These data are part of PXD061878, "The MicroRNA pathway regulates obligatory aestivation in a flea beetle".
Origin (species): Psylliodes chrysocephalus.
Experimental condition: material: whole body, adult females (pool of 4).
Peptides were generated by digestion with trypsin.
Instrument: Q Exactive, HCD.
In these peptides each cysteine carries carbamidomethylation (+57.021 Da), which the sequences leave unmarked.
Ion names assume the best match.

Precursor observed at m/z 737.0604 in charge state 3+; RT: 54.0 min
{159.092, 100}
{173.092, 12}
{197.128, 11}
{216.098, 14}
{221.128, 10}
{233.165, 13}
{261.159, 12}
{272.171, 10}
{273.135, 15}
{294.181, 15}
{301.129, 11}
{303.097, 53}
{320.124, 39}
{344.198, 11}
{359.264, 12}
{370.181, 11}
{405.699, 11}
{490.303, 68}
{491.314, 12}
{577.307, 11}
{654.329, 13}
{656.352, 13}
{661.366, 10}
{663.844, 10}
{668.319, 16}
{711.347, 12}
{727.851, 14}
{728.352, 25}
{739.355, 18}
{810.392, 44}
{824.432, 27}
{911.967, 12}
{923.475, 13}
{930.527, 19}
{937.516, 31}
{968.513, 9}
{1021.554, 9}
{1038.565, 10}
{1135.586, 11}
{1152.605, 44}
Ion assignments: 359.264 -> y3, 930.527 -> y8, 668.319 -> b6, 739.355 -> b7, 370.181 -> b7++, 810.392 -> b8, 405.699 -> b8++, 923.475 -> b9
ID: AHSMQLAAIENLNENTILVK [90%]
Modifications: none; Monoisotopic mass: 2208.1573 Da; Error: +1.0 ppm; Share of listed intensity explained: 18%; Backbone bonds with an ion: 6 of 19; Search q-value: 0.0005; Protein: C-type lectin domain-containing protein (PSYICH_LOCUS2808, A0A9P0G962); Protein positions: 57-76; Organism: Psylliodes chrysocephalus